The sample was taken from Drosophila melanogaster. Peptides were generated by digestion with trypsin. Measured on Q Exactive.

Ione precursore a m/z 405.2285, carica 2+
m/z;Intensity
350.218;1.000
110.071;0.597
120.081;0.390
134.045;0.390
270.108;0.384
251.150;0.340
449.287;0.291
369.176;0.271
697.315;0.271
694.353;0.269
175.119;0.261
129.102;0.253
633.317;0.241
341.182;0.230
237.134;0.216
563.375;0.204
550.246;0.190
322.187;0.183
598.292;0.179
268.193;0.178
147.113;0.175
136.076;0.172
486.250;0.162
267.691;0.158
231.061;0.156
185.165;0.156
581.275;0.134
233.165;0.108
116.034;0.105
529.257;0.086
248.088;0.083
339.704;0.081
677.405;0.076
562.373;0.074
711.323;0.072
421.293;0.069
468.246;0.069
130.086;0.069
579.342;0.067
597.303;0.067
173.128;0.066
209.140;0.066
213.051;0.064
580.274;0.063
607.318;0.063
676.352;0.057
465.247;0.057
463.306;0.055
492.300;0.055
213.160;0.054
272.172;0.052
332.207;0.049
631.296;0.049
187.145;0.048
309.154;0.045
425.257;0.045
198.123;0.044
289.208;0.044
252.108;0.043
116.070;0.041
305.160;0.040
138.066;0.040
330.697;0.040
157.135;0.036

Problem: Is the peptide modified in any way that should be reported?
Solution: No modifications to list.

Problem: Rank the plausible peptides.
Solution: VLHVLND
Estimated probability: 0.95
Other contenders: none close

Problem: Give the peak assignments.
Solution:
350.218 b3
110.071 imm H
134.045 y1
449.287 b4
231.061 y2-NH3
185.165 a2
116.034 y1-H2O
248.088 y2
562.373 b5
421.293 a4
597.303 y5
580.274 y5-NH3
463.306 internal LHVL
213.160 b2
332.207 b3-H2O

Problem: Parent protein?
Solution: Lethal (2) 41Ab, isoform A (l(2)41Ab, A0A0B7P7M6), residues 884 to 890 (not unique: other genes encoding it, 1).